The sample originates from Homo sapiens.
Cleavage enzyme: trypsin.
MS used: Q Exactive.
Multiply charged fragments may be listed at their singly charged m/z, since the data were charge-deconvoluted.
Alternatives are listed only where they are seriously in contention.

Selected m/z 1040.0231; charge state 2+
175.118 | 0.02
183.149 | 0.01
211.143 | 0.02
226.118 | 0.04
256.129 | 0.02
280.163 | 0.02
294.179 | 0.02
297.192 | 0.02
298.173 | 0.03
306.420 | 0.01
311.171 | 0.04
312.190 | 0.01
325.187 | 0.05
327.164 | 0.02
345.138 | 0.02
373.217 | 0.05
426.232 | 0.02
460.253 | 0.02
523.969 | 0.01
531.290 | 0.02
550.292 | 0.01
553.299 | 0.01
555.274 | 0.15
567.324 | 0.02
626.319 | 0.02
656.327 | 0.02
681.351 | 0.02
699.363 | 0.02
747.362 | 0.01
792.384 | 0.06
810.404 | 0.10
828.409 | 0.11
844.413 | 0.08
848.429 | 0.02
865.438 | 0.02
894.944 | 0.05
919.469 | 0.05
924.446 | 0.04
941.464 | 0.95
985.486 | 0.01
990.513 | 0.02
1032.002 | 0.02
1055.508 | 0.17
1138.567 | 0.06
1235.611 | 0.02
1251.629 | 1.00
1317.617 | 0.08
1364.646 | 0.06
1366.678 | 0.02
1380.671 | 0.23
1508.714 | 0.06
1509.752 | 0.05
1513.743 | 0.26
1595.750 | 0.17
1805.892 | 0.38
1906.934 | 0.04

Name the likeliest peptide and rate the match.
1. ATTPLSQEPVNPPSEASPTR (99%)

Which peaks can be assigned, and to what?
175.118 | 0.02 y1
183.149 | 0.01 internal PL-CO
211.143 | 0.02 internal PL
226.118 | 0.04 unassigned
256.129 | 0.02 b3-H2O
280.163 | 0.02 internal PLS-H2O
294.179 | 0.02 internal TPL-H2O
297.192 | 0.02 unassigned
298.173 | 0.03 internal PLS
306.420 | 0.01 unassigned
311.171 | 0.04 internal PVN
312.190 | 0.01 internal TPL
325.187 | 0.05 unassigned
327.164 | 0.02 unassigned
345.138 | 0.02 internal SQE
373.217 | 0.05 y3
426.232 | 0.02 internal PLSQ
460.253 | 0.02 y4
523.969 | 0.01 unassigned
531.290 | 0.02 y5
550.292 | 0.01 unassigned
553.299 | 0.01 b6-H2O
555.274 | 0.15 internal PLSQE
567.324 | 0.02 unassigned
626.319 | 0.02 y12 2+
656.327 | 0.02 unassigned
681.351 | 0.02 b7-H2O
699.363 | 0.02 b7
747.362 | 0.01 y7
792.384 | 0.06 unassigned
810.404 | 0.10 b8-H2O
828.409 | 0.11 b8
844.413 | 0.08 y8
848.429 | 0.02 unassigned
865.438 | 0.02 unassigned
894.944 | 0.05 y17-NH3 2+
919.469 | 0.05 unassigned
924.446 | 0.04 y9-NH3
941.464 | 0.95 y9
985.486 | 0.01 unassigned
990.513 | 0.02 unassigned
1032.002 | 0.02 unassigned
1055.508 | 0.17 y10
1138.567 | 0.06 b11
1235.611 | 0.02 b12
1251.629 | 1.00 y12
1317.617 | 0.08 unassigned
1364.646 | 0.06 unassigned
1366.678 | 0.02 unassigned
1380.671 | 0.23 y13
1508.714 | 0.06 y14
1509.752 | 0.05 unassigned
1513.743 | 0.26 unassigned
1595.750 | 0.17 y15
1805.892 | 0.38 y17
1906.934 | 0.04 y18

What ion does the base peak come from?
The annotation at m/z 1251.629 is y12, which stands for the last 12 residues (PVNPPSEASPTR), charge 1+.

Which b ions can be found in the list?
b7, b8, b11 and b12.

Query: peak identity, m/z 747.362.
The identity of the m/z 747.362 peak is y7: the last 7 residues (SEASPTR), charge 1+.